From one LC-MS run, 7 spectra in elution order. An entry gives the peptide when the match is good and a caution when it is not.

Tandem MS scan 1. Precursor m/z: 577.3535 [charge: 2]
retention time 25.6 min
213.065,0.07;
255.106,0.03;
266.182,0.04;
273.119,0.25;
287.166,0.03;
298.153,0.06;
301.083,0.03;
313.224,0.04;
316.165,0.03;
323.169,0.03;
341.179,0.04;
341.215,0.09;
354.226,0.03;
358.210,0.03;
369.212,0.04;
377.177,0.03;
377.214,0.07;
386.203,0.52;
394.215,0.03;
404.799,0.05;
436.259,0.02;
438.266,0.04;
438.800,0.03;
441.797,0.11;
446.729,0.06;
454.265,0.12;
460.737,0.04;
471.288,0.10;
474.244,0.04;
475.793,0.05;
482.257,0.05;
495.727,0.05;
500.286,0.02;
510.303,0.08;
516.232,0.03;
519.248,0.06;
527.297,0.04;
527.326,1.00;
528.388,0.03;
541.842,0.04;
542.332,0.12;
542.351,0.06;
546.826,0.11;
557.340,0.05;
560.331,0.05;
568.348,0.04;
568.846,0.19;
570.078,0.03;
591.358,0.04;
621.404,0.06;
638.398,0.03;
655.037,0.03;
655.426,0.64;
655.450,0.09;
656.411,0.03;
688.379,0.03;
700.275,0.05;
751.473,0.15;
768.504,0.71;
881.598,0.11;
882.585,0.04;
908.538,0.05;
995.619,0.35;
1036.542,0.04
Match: ASNLLKPALAR (confidence 99%)
Fragment annotation:
213.065,0.07 "?";
255.106,0.03 "b3-H2O";
266.182,0.04 "?";
273.119,0.25 "b3";
287.166,0.03 "?";
298.153,0.06 "?";
301.083,0.03 "?";
313.224,0.04 "?";
316.165,0.03 "?";
323.169,0.03 "?";
341.179,0.04 "?";
341.215,0.09 "internal NLL";
354.226,0.03 "?";
358.210,0.03 "a4";
369.212,0.04 "?";
377.177,0.03 "?";
377.214,0.07 "?";
386.203,0.52 "b4";
394.215,0.03 "?";
404.799,0.05 "?";
436.259,0.02 "?";
438.266,0.04 "?";
438.800,0.03 "?";
441.797,0.11 "?";
446.729,0.06 "?";
454.265,0.12 "?";
460.737,0.04 "?";
471.288,0.10 "?";
474.244,0.04 "?";
475.793,0.05 "?";
482.257,0.05 "b5-NH3";
495.727,0.05 "?";
500.286,0.02 "?";
510.303,0.08 "y5-NH3";
516.232,0.03 "?";
519.248,0.06 "?";
527.297,0.04 "?";
527.326,1.00 "y5";
528.388,0.03 "?";
541.842,0.04 "y10 2+";
542.332,0.12 "?";
542.351,0.06 "?";
546.826,0.11 "?";
557.340,0.05 "?";
560.331,0.05 "?";
568.348,0.04 "p-H2O 2+";
568.846,0.19 "p-NH3 2+";
570.078,0.03 "?";
591.358,0.04 "?";
621.404,0.06 "?";
638.398,0.03 "y6-NH3";
655.037,0.03 "?";
655.426,0.64 "y6";
655.450,0.09 "?";
656.411,0.03 "?";
688.379,0.03 "?";
700.275,0.05 "?";
751.473,0.15 "y7-NH3";
768.504,0.71 "y7";
881.598,0.11 "y8";
882.585,0.04 "?";
908.538,0.05 "b9";
995.619,0.35 "y9";
1036.542,0.04 "?"

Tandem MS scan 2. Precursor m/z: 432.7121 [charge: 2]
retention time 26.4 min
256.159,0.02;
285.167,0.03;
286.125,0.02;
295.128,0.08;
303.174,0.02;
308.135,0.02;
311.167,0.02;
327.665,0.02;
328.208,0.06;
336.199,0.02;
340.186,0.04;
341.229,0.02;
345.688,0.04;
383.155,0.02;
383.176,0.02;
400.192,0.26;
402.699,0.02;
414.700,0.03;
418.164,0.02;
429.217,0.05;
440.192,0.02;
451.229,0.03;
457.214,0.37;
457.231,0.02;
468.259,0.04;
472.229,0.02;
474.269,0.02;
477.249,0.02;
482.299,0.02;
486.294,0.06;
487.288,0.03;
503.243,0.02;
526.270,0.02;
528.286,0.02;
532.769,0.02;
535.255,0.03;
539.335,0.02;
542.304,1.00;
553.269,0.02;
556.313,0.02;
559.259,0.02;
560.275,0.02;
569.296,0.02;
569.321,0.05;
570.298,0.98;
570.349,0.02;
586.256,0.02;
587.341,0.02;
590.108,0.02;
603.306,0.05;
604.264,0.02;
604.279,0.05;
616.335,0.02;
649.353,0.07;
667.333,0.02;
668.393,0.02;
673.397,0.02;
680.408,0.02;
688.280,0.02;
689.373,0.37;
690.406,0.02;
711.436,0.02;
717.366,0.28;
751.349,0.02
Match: GRADGLFE (confidence 95%)
Fragment annotation:
256.159,0.02 "?";
285.167,0.03 "b3";
286.125,0.02 "?";
295.128,0.08 "y2";
303.174,0.02 "?";
308.135,0.02 "?";
311.167,0.02 "?";
327.665,0.02 "?";
328.208,0.06 "?";
336.199,0.02 "?";
340.186,0.04 "?";
341.229,0.02 "?";
345.688,0.04 "?";
383.155,0.02 "?";
383.176,0.02 "?";
400.192,0.26 "b4";
402.699,0.02 "?";
414.700,0.03 "?";
418.164,0.02 "?";
429.217,0.05 "a5";
440.192,0.02 "b5-NH3";
451.229,0.03 "?";
457.214,0.37 "b5";
457.231,0.02 "?";
468.259,0.04 "?";
472.229,0.02 "?";
474.269,0.02 "?";
477.249,0.02 "?";
482.299,0.02 "?";
486.294,0.06 "?";
487.288,0.03 "?";
503.243,0.02 "?";
526.270,0.02 "?";
528.286,0.02 "?";
532.769,0.02 "?";
535.255,0.03 "?";
539.335,0.02 "?";
542.304,1.00 "a6";
553.269,0.02 "b6-NH3";
556.313,0.02 "?";
559.259,0.02 "?";
560.275,0.02 "?";
569.296,0.02 "?";
569.321,0.05 "?";
570.298,0.98 "b6";
570.349,0.02 "?";
586.256,0.02 "?";
587.341,0.02 "?";
590.108,0.02 "?";
603.306,0.05 "?";
604.264,0.02 "?";
604.279,0.05 "?";
616.335,0.02 "?";
649.353,0.07 "?";
667.333,0.02 "?";
668.393,0.02 "?";
673.397,0.02 "?";
680.408,0.02 "?";
688.280,0.02 "?";
689.373,0.37 "a7";
690.406,0.02 "?";
711.436,0.02 "?";
717.366,0.28 "b7";
751.349,0.02 "?"

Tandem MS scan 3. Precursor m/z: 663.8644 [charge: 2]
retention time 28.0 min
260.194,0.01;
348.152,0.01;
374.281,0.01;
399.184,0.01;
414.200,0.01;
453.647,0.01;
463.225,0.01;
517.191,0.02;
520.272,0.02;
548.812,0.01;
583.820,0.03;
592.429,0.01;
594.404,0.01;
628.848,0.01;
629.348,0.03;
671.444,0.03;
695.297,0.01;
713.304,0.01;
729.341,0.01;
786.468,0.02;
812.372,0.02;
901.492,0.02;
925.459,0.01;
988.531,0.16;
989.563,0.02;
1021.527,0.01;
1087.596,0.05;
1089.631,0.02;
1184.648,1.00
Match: AAPVSDDQAVILK (confidence 99%)
Fragment annotation:
260.194,0.01 "y2";
348.152,0.01 "?";
374.281,0.01 "?";
399.184,0.01 "internal PVSD";
414.200,0.01 "internal DQAV";
453.647,0.01 "?";
463.225,0.01 "?";
517.191,0.02 "?";
520.272,0.02 "?";
548.812,0.01 "?";
583.820,0.03 "y11-H2O 2+";
592.429,0.01 "?";
594.404,0.01 "?";
628.848,0.01 "?";
629.348,0.03 "?";
671.444,0.03 "y6";
695.297,0.01 "?";
713.304,0.01 "?";
729.341,0.01 "?";
786.468,0.02 "y7";
812.372,0.02 "?";
901.492,0.02 "y8";
925.459,0.01 "?";
988.531,0.16 "y9";
989.563,0.02 "?";
1021.527,0.01 "?";
1087.596,0.05 "y10";
1089.631,0.02 "?";
1184.648,1.00 "y11"

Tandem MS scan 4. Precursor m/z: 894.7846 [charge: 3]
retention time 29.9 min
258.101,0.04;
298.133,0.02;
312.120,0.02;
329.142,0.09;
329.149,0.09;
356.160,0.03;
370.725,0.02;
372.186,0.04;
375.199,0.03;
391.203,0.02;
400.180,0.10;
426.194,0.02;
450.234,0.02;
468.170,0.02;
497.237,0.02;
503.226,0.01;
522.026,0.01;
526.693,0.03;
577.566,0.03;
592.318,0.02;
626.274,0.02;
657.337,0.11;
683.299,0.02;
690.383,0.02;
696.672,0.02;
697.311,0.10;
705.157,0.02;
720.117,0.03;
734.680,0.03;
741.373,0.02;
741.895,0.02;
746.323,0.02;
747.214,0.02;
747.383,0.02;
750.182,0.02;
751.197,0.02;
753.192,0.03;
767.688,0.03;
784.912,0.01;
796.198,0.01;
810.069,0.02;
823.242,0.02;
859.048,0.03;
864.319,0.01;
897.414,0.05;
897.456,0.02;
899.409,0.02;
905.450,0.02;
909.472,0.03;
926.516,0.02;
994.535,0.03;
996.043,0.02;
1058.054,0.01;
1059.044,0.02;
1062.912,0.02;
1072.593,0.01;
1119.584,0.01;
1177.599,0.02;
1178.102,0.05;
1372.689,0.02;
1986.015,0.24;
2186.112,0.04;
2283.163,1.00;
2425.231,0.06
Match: DAAAAPAEPAPAPAPAPPSDDSLADLKR (confidence 90%)
Fragment annotation:
258.101,0.04 "?";
298.133,0.02 "?";
312.120,0.02 "?";
329.142,0.09 "?";
329.149,0.09 "b4";
356.160,0.03 "?";
370.725,0.02 "?";
372.186,0.04 "a5";
375.199,0.03 "?";
391.203,0.02 "?";
400.180,0.10 "b5";
426.194,0.02 "?";
450.234,0.02 "internal PAPPS";
468.170,0.02 "?";
497.237,0.02 "b6";
503.226,0.01 "?";
522.026,0.01 "?";
526.693,0.03 "?";
577.566,0.03 "?";
592.318,0.02 "?";
626.274,0.02 "?";
657.337,0.11 "y12 2+";
683.299,0.02 "?";
690.383,0.02 "?";
696.672,0.02 "?";
697.311,0.10 "b8";
705.157,0.02 "?";
720.117,0.03 "?";
734.680,0.03 "?";
741.373,0.02 "y14 2+";
741.895,0.02 "?";
746.323,0.02 "?";
747.214,0.02 "?";
747.383,0.02 "?";
750.182,0.02 "?";
751.197,0.02 "?";
753.192,0.03 "?";
767.688,0.03 "?";
784.912,0.01 "?";
796.198,0.01 "?";
810.069,0.02 "?";
823.242,0.02 "?";
859.048,0.03 "?";
864.319,0.01 "?";
897.414,0.05 "?";
897.456,0.02 "?";
899.409,0.02 "?";
905.450,0.02 "?";
909.472,0.03 "y18 2+";
926.516,0.02 "?";
994.535,0.03 "?";
996.043,0.02 "?";
1058.054,0.01 "y21 2+";
1059.044,0.02 "?";
1062.912,0.02 "?";
1072.593,0.01 "?";
1119.584,0.01 "y10";
1177.599,0.02 "y24 2+";
1178.102,0.05 "?";
1372.689,0.02 "?";
1986.015,0.24 "y20";
2186.112,0.04 "y22";
2283.163,1.00 "y23";
2425.231,0.06 "y25"

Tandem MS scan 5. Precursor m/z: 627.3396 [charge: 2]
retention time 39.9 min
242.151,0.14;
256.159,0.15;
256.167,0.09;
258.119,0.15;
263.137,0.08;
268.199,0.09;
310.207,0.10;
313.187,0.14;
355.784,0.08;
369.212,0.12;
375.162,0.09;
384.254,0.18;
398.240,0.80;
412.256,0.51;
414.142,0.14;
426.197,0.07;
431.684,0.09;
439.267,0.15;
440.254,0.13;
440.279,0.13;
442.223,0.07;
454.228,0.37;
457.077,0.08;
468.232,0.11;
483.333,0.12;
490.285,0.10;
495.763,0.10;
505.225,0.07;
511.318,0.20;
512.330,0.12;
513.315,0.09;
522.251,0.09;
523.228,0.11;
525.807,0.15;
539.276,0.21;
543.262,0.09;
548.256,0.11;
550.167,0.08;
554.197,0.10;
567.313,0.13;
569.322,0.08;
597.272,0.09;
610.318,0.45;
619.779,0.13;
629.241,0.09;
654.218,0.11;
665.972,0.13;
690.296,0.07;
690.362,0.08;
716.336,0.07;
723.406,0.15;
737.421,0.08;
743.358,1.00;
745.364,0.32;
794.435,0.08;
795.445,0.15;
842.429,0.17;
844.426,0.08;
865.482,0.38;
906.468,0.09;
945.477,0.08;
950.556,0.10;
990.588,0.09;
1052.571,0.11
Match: AAIGVVPQELAAD (confidence 80%)
Fragment annotation:
242.151,0.14 "internal AIG";
256.159,0.15 "?";
256.167,0.09 "b3";
258.119,0.15 "?";
263.137,0.08 "?";
268.199,0.09 "?";
310.207,0.10 "?";
313.187,0.14 "b4";
355.784,0.08 "?";
369.212,0.12 "?";
375.162,0.09 "?";
384.254,0.18 "?";
398.240,0.80 "?";
412.256,0.51 "b5";
414.142,0.14 "?";
426.197,0.07 "?";
431.684,0.09 "?";
439.267,0.15 "?";
440.254,0.13 "?";
440.279,0.13 "?";
442.223,0.07 "?";
454.228,0.37 "internal VPQE";
457.077,0.08 "?";
468.232,0.11 "?";
483.333,0.12 "a6";
490.285,0.10 "?";
495.763,0.10 "?";
505.225,0.07 "?";
511.318,0.20 "b6";
512.330,0.12 "?";
513.315,0.09 "?";
522.251,0.09 "?";
523.228,0.11 "?";
525.807,0.15 "?";
539.276,0.21 "?";
543.262,0.09 "?";
548.256,0.11 "?";
550.167,0.08 "?";
554.197,0.10 "?";
567.313,0.13 "?";
569.322,0.08 "?";
597.272,0.09 "?";
610.318,0.45 "internal PQELAA";
619.779,0.13 "?";
629.241,0.09 "?";
654.218,0.11 "?";
665.972,0.13 "?";
690.296,0.07 "?";
690.362,0.08 "?";
716.336,0.07 "?";
723.406,0.15 "?";
737.421,0.08 "?";
743.358,1.00 "y7";
745.364,0.32 "?";
794.435,0.08 "?";
795.445,0.15 "?";
842.429,0.17 "y8";
844.426,0.08 "?";
865.482,0.38 "b9";
906.468,0.09 "?";
945.477,0.08 "?";
950.556,0.10 "?";
990.588,0.09 "?";
1052.571,0.11 "?"

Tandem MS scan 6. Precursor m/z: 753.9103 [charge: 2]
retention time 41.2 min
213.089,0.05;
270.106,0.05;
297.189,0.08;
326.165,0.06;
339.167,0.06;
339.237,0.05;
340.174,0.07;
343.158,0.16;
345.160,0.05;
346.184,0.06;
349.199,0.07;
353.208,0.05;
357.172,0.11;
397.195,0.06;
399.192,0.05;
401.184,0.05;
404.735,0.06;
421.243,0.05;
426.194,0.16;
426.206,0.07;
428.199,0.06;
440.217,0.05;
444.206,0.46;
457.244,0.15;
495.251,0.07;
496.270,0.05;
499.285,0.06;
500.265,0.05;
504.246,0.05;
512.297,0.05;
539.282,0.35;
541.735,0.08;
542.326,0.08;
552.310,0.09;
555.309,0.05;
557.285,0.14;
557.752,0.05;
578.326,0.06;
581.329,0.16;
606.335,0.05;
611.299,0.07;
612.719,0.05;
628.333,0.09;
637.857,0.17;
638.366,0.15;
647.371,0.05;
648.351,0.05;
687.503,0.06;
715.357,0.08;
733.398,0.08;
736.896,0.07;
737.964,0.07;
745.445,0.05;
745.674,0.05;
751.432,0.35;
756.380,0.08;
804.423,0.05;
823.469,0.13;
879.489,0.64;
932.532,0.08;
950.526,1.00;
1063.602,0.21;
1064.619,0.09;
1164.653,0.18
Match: DVQTIAGAGLSLYAK (confidence 90%)
Fragment annotation:
213.089,0.05 "?";
270.106,0.05 "?";
297.189,0.08 "?";
326.165,0.06 "?";
339.167,0.06 "?";
339.237,0.05 "?";
340.174,0.07 "?";
343.158,0.16 "b3";
345.160,0.05 "?";
346.184,0.06 "?";
349.199,0.07 "?";
353.208,0.05 "?";
357.172,0.11 "?";
397.195,0.06 "?";
399.192,0.05 "?";
401.184,0.05 "?";
404.735,0.06 "?";
421.243,0.05 "?";
426.194,0.16 "b4-H2O";
426.206,0.07 "?";
428.199,0.06 "?";
440.217,0.05 "?";
444.206,0.46 "b4";
457.244,0.15 "?";
495.251,0.07 "?";
496.270,0.05 "?";
499.285,0.06 "?";
500.265,0.05 "?";
504.246,0.05 "?";
512.297,0.05 "?";
539.282,0.35 "b5-H2O";
541.735,0.08 "?";
542.326,0.08 "?";
552.310,0.09 "?";
555.309,0.05 "?";
557.285,0.14 "b5";
557.752,0.05 "?";
578.326,0.06 "?";
581.329,0.16 "y5";
606.335,0.05 "?";
611.299,0.07 "b6-NH3";
612.719,0.05 "?";
628.333,0.09 "b6";
637.857,0.17 "y13-H2O 2+";
638.366,0.15 "?";
647.371,0.05 "?";
648.351,0.05 "?";
687.503,0.06 "?";
715.357,0.08 "?";
733.398,0.08 "?";
736.896,0.07 "?";
737.964,0.07 "?";
745.445,0.05 "?";
745.674,0.05 "?";
751.432,0.35 "y7";
756.380,0.08 "b8";
804.423,0.05 "?";
823.469,0.13 "?";
879.489,0.64 "y9";
932.532,0.08 "?";
950.526,1.00 "y10";
1063.602,0.21 "y11";
1064.619,0.09 "?";
1164.653,0.18 "y12"

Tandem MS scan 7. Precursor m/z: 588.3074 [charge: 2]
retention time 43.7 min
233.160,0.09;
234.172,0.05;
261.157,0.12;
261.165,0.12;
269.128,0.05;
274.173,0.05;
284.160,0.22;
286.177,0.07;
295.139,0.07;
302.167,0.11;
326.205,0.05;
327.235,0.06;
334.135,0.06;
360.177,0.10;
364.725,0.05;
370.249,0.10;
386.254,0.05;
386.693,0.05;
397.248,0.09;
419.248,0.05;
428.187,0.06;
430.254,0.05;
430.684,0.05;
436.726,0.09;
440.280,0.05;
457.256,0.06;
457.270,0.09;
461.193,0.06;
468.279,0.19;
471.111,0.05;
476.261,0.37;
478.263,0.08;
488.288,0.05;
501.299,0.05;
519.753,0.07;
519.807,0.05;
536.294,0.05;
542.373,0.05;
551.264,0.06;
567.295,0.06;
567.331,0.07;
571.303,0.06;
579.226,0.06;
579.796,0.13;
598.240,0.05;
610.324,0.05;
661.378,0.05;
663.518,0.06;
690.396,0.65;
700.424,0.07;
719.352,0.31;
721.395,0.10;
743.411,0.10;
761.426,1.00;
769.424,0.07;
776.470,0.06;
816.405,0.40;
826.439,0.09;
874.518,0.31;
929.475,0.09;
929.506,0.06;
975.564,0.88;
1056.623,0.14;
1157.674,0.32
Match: LFVAC(+57.02)QPLVE (confidence 45%)
Fragment annotation:
233.160,0.09 "a2";
234.172,0.05 "?";
261.157,0.12 "b2";
261.165,0.12 "?";
269.128,0.05 "?";
274.173,0.05 "?";
284.160,0.22 "?";
286.177,0.07 "?";
295.139,0.07 "?";
302.167,0.11 "?";
326.205,0.05 "?";
327.235,0.06 "?";
334.135,0.06 "?";
360.177,0.10 "?";
364.725,0.05 "?";
370.249,0.10 "?";
386.254,0.05 "?";
386.693,0.05 "?";
397.248,0.09 "?";
419.248,0.05 "?";
428.187,0.06 "?";
430.254,0.05 "?";
430.684,0.05 "?";
436.726,0.09 "?";
440.280,0.05 "?";
457.256,0.06 "?";
457.270,0.09 "y4";
461.193,0.06 "?";
468.279,0.19 "?";
471.111,0.05 "?";
476.261,0.37 "?";
478.263,0.08 "?";
488.288,0.05 "?";
501.299,0.05 "?";
519.753,0.07 "?";
519.807,0.05 "?";
536.294,0.05 "?";
542.373,0.05 "?";
551.264,0.06 "?";
567.295,0.06 "?";
567.331,0.07 "?";
571.303,0.06 "?";
579.226,0.06 "?";
579.796,0.13 "p-NH3 2+";
598.240,0.05 "?";
610.324,0.05 "?";
661.378,0.05 "?";
663.518,0.06 "?";
690.396,0.65 "?";
700.424,0.07 "?";
719.352,0.31 "b6";
721.395,0.10 "?";
743.411,0.10 "?";
761.426,1.00 "?";
769.424,0.07 "?";
776.470,0.06 "?";
816.405,0.40 "b7";
826.439,0.09 "?";
874.518,0.31 "?";
929.475,0.09 "?";
929.506,0.06 "b8";
975.564,0.88 "?";
1056.623,0.14 "?";
1157.674,0.32 "?"

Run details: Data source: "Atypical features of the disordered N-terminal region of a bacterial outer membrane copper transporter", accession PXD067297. The sample derives from Caulobacter vibrioides NA1000. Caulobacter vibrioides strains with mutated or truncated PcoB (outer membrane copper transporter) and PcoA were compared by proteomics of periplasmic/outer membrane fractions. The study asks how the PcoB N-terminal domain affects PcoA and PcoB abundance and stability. Sample conditions: strain: NA1000; medium: PYE. Protease used: trypsin. MS used: timsTOF Pro.